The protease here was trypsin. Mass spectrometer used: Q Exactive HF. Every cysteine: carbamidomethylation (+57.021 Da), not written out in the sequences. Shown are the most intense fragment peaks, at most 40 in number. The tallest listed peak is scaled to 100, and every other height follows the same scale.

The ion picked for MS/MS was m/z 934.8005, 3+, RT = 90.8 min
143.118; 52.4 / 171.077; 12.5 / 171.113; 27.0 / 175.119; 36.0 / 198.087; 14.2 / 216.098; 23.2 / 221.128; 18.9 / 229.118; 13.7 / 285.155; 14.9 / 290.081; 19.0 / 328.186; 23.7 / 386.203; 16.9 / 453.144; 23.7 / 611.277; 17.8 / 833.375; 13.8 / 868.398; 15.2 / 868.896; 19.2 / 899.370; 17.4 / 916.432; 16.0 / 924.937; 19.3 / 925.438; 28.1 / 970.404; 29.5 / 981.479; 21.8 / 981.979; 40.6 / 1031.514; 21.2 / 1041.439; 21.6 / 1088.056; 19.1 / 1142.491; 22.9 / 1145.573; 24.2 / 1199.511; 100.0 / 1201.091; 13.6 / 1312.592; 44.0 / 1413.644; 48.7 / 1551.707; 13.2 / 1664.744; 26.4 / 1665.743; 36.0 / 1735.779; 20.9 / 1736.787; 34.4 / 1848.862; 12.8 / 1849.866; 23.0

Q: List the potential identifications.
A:
1) GLNTQDLVILAGGHTIGTAACQSFSDR | 99%

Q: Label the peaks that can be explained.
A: y1 at 175.119 | y5 at 611.277 | y7 at 899.370 | y8 at 970.404 | y9 at 1041.439 | y10 at 1142.491 | y11 at 1199.511 | y12 at 1312.592 | y13 at 1413.644 | y16 at 1664.744 | y17 at 1735.779 | y17 2+ at 868.398 | y18 at 1848.862 | y18 2+ at 924.937 | y19 2+ at 981.479 | b2 at 171.113 | b3 at 285.155 | b4 at 386.203 | b22-NH3 2+ at 1088.056 | a2 at 143.118 | int NT-H2O at 198.087 | int NT at 216.098 | int DL at 229.118 | int DLV at 328.186 | y17 2+ isotope at 868.896 | y18 2+ isotope at 925.438 | y19 2+ isotope at 981.979 | y16 isotope at 1665.743 | y17 isotope at 1736.787 | y18 isotope at 1849.866

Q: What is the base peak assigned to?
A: What appears at m/z 1199.511 is y11, namely the last 11 residues (GTAACQSFSDR), charge 1+.

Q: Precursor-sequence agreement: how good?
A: Calculation gives m/z 934.7995, hence an error of +1.1 ppm.

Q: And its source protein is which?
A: peroxidase (KK1_022958, A0A151T0N8), residues 113 to 139.

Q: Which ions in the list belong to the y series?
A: y1, y5, y7, y8, y9, y10, y11, y12, y13, y16, y17, y18 and y19.